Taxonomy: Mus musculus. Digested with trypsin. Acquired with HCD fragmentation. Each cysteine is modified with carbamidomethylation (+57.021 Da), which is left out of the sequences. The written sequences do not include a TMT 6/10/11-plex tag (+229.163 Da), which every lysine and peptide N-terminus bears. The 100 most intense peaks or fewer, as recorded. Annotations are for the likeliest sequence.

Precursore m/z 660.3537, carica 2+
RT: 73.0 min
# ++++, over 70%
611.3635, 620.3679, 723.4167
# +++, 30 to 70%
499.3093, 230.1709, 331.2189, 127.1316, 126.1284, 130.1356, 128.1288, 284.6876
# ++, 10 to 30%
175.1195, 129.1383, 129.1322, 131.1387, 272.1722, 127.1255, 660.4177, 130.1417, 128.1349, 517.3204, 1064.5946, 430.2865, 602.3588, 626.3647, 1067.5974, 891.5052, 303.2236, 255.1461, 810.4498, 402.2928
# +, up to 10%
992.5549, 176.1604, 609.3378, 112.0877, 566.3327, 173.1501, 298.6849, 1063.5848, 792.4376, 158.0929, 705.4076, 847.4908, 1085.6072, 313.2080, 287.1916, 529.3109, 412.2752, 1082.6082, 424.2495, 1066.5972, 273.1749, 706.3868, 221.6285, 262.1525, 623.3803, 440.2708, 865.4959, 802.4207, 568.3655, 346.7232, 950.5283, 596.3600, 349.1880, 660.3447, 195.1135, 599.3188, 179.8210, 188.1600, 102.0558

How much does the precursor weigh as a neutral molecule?
1318.693 Da, from (m/z − 1.00728) × 2.

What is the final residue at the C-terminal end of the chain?
Arginine, symbol R.

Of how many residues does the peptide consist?
The peptide has 10 residues.

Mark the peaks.
175.1195 y_1 | 262.1525 y_2 | 529.3109 y_5 | 626.3647 y_6 | 723.4167 y_7 | 331.2189 b_1 | 430.2865 b_2 | 158.0929 y_1-NH3 | 609.3378 y_6-NH3 | 705.4076 y_7-H2O | 706.3868 y_7-NH3 | 792.4376 y_8-H3PO4 | 891.5052 y_9-H3PO4 | 412.2752 b_2-H2O | 499.3093 b_3-H3PO4 | 596.3600 b_4-H3PO4 | 847.4908 b_7-H3PO4 | 303.2236 a_1 | 402.2928 a_2 | 611.3635 precursor-H3PO4++ | 195.1135 int PP | 349.1880 int PPPG | 112.0877 immonium R-NH3 | 230.1709 intact tag | 126.1284 tag reporter | 127.1255 tag reporter | 127.1316 tag reporter | 128.1288 tag reporter | 128.1349 tag reporter | 129.1322 tag reporter | 129.1383 tag reporter | 130.1356 tag reporter | 130.1417 tag reporter | 131.1387 tag reporter

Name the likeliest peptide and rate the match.
#1 TVS(ph)PPPGISR, 99%

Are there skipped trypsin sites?
None.

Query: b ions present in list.
b1 and b2.

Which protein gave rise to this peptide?
Mitogen-activated protein kinase kinase kinase 11 (Map3k11, Q80XI6), residues 741 to 750.

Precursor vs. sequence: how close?
The error is +6.0 ppm, given a calculated m/z of 660.3497.